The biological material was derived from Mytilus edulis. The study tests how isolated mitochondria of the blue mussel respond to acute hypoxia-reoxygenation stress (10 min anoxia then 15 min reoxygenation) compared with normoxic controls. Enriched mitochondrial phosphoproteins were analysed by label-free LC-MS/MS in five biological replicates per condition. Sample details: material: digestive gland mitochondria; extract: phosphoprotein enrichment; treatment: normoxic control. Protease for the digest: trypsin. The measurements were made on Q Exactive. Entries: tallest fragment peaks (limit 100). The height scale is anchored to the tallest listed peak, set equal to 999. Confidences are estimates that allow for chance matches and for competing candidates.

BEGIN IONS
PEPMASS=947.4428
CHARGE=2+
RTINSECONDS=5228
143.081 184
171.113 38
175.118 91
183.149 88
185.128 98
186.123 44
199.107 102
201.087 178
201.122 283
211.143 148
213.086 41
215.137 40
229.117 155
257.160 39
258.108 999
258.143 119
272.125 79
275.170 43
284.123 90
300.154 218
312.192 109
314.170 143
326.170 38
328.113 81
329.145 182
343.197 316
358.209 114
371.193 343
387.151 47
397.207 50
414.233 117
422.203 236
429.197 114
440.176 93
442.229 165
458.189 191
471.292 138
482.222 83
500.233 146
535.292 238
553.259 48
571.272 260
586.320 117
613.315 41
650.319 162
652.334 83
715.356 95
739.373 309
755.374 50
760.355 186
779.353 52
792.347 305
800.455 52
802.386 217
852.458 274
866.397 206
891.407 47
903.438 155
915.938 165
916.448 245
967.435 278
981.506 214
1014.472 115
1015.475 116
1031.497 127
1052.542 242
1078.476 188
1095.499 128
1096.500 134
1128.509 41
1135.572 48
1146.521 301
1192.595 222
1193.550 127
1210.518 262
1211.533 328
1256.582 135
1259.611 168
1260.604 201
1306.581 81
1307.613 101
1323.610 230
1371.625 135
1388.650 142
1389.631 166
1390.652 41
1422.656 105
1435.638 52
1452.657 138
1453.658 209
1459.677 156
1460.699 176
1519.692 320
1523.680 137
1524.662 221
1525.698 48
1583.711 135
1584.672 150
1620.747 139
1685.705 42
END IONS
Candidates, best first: {"AADIAELDQTSEDLM[Oxidation]QK": "99%"}
Modifications: oxidation on M15
Theoretical neutral mass: 1892.8673 Da
Error: +2.0 ppm
Backbone bonds with an ion: 14 of 16
Source protein: Microtubule-associated protein futsch,Electromotor neuron-associated protein 2 (MEDL_48354, A0A8S3TQ29)
Taxon: Mytilus edulis
Measured neutral mass: 1892.871 Da
Order not fixed by the main ion series: Q16-K17
Peak assignments: {"275.170": "y2+", "422.203": "y3+", "535.292": "y4+", "650.319": "y5+", "779.353": "y6+", "866.397": "y7+", "967.435": "y8+", "1095.499": "y9+", "1210.518": "y10+", "1323.610": "y11+", "1452.657": "y12+", "1523.680": "y13+", "143.081": "b2+", "258.108": "b3+", "371.193": "b4+", "442.229": "b5+", "571.272": "b6+", "257.160": "y2-H2O+", "258.143": "y2-NH3+", "358.209": "y3-CH4SO+", "471.292": "y4-CH4SO+", "586.320": "y5-CH4SO+", "903.438": "y8-CH4SO+", "1031.497": "y9-CH4SO+", "1078.476": "y9-NH3+", "1146.521": "y10-CH4SO+", "1259.611": "y11-CH4SO+", "1306.581": "y11-NH3+", "1388.650": "y12-CH4SO+", "1435.638": "y12-NH3+", "553.259": "b6-H2O+", "343.197": "a4+", "414.233": "a5+", "300.154": "internal-ADI", "314.170": "internal-IAE", "429.197": "internal-DIAE", "1096.500": "y9+ 13C", "1260.604": "y11-CH4SO+ 13C", "1453.658": "y12+ 13C"}